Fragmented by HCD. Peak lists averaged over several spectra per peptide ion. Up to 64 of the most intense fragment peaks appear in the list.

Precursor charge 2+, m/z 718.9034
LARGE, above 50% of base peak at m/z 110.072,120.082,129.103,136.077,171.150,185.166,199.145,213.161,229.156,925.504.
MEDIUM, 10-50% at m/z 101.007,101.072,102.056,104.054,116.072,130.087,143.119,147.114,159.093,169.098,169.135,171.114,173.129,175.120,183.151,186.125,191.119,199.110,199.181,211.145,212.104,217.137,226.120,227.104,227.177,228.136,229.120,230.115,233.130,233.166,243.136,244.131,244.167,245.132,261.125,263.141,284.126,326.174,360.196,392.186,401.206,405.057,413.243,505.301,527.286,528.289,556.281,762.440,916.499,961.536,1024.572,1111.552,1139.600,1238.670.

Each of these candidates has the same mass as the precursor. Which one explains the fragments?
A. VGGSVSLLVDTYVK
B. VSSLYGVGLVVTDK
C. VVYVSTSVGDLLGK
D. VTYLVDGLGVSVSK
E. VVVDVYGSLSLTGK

The answer is E. Matching the b and y ions to the spectrum gives 1 for A, 1 for B, 3 for C, 1 for D and 9 for E.

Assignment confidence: 99%
Fragment ions: 129.103 is y1-H2O, 130.087 is y1-NH3, 136.077 is imm Y, 147.114 is y1, 171.150 is a2, 186.125 is y2-H2O, 199.145 is b2, 413.243 is b4, 505.301 is y5, 762.440 is y8, 925.504 is y9, 1024.572 is y10, 1139.600 is y11, 1238.670 is y12